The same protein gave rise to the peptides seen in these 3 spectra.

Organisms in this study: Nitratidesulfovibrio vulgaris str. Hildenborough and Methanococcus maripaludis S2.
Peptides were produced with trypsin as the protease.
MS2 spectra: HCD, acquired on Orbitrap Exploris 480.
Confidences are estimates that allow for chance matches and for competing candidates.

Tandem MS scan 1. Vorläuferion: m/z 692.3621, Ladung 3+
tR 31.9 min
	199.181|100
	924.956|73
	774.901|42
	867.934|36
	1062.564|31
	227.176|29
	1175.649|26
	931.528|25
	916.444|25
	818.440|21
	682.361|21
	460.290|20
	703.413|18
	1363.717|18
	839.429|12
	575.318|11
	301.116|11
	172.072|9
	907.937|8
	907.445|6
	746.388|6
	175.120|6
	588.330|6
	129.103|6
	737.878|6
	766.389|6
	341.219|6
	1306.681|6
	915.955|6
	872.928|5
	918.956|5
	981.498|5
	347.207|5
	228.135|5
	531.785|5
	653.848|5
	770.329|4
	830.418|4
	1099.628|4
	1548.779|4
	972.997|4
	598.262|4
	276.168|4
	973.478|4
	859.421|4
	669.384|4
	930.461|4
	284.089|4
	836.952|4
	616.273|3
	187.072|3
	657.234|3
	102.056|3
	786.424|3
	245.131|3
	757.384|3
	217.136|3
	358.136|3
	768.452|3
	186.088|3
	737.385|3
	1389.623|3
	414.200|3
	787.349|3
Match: LINGEGQGMLMLDKDLATR (99%)
Explained peaks:
y1: 175.12
y2: 276.17
y3: 347.21
y4: 460.29
y5: 575.32
y6: 703.41
y7: 818.44
y8: 931.53
y9: 1062.56
y9²⁺: 531.79
y10: 1175.65
y10²⁺: 588.33
y11: 1306.68
y11²⁺: 653.85
y12: 1363.72
y12²⁺: 682.36
y13²⁺: 746.39
y14: 1548.78
y14²⁺: 774.90
y15²⁺: 839.43
y16²⁺: 867.93
y17²⁺: 924.96
y18²⁺: 981.50
b2: 227.18
b3: 341.22
y13-H2O²⁺: 737.39
y13-NH3²⁺: 737.88
y14-NH3²⁺: 766.39
y15-H2O²⁺: 830.42
y16-NH3²⁺: 859.42
y17-H2O²⁺: 915.96
y17-NH3²⁺: 916.44
a2: 199.18
int NG: 172.07
int GQ: 186.09
int GE: 187.07
int IN: 228.14
int ML: 245.13
int NGE: 301.12
int NGEG: 358.14
int INGE: 414.20
immonium E: 102.06

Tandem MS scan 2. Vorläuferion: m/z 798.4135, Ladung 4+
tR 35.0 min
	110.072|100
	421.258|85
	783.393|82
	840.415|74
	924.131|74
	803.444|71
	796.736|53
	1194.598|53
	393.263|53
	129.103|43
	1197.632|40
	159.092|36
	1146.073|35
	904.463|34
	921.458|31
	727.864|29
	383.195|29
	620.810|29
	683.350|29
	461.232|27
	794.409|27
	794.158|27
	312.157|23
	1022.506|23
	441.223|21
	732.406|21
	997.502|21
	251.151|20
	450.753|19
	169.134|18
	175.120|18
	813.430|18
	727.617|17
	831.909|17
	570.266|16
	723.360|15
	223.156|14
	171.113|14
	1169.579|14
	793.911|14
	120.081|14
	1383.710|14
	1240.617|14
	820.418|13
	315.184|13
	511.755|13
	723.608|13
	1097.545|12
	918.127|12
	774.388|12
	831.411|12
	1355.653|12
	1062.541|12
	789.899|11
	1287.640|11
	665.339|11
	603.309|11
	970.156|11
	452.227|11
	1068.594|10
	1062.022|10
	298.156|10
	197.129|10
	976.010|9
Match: AVLHPVDAPPAEWKNPLDAFTHTLEHER (99%)
Explained peaks:
y1: 175.12
y3: 441.22
y4: 570.27
y5: 683.35
y7: 921.46
y7²⁺: 461.23
y8: 1022.51
y8²⁺: 511.76
y9: 1169.58
y10: 1240.62
y10²⁺: 620.81
y11: 1355.65
y13²⁺: 783.39
y14²⁺: 840.42
y15²⁺: 904.46
y15³⁺: 603.31
y16²⁺: 997.50
y16³⁺: 665.34
y17²⁺: 1062.02
y18²⁺: 1097.55
y19²⁺: 1146.07
y20²⁺: 1194.60
y20³⁺: 796.74
y21³⁺: 820.42
y22²⁺: 1287.64
y24³⁺: 924.13
y25⁴⁺: 727.62
b2: 171.11
b4: 421.26
b7: 732.41
b8: 803.44
b9²⁺: 450.75
b11: 1068.59
b12: 1197.63
b13: 1383.71
b15²⁺: 813.43
b18²⁺: 976.01
y7-H2O²⁺: 452.23
y13-H2O²⁺: 774.39
y14-H2O²⁺: 831.41
y14-NH3²⁺: 831.91
a4: 393.26
precursor-H2O⁴⁺: 793.91
precursor-NH3⁴⁺: 794.16
int PV-CO: 169.13
int PV: 197.13
int LH-CO: 223.16
int LH: 251.15
int PVD: 312.16
int WK: 315.18
int PVDA: 383.20
immonium H: 110.07
immonium F: 120.08
immonium W: 159.09
y25⁴⁺ isotope: 727.86
precursor-NH3⁴⁺ isotope: 794.41

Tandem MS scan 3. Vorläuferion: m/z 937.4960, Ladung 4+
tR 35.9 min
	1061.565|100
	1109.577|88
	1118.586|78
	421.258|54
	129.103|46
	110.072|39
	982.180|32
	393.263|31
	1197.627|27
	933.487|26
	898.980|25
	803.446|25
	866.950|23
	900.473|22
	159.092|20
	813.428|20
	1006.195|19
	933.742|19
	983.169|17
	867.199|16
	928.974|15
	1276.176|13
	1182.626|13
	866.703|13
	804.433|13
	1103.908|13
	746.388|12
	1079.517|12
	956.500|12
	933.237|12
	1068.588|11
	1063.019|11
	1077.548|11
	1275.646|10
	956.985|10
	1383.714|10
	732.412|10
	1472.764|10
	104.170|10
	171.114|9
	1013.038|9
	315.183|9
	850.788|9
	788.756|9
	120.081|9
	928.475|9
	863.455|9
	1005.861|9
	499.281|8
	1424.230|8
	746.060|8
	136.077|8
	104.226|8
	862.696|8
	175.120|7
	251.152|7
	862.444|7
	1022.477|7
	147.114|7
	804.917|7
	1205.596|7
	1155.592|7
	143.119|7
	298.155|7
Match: AVLHPVDAPPAEWKNPLDAFTHTLEHERLVTSR (99%)
Explained peaks:
y1: 175.12
y14²⁺: 863.46
y15²⁺: 898.98
y16²⁺: 956.50
y17²⁺: 1013.04
y18²⁺: 1061.57
y19²⁺: 1118.59
y19³⁺: 746.06
y20²⁺: 1182.63
y20³⁺: 788.76
y21³⁺: 850.79
y24²⁺: 1424.23
y25²⁺: 1472.76
y25³⁺: 982.18
y26³⁺: 1005.86
y29³⁺: 1109.58
y30⁴⁺: 866.70
b2: 171.11
b4: 421.26
b7: 732.41
b8: 803.45
b10²⁺: 499.28
b11: 1068.59
b12: 1197.63
b13: 1383.71
b15²⁺: 813.43
b15-H2O²⁺: 804.43
b15-NH3²⁺: 804.92
a2: 143.12
a4: 393.26
precursor-NH3⁴⁺: 933.24
int LH: 251.15
int WK: 315.18
immonium H: 110.07
immonium F: 120.08
immonium W: 159.09
y19³⁺ isotope: 746.39
y30⁴⁺ isotope: 866.95
y30⁴⁺ 2nd isotope: 867.20
precursor-NH3⁴⁺ isotope: 933.49
precursor-NH3⁴⁺ 2nd isotope: 933.74
y26³⁺ isotope: 1006.20

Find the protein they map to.
Ferritin (DVU_1568, Q72BR6, Nitratidesulfovibrio vulgaris).

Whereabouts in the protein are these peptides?
AVLHPVDAPPAEWKNPLDAFTHTLEHER (68-95), AVLHPVDAPPAEWKNPLDAFTHTLEHERLVTSR (68-100), LINGEGQGMLMLDKDLATR (143-161).

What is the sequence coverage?
Out of 169 residues, 52; that is 31%.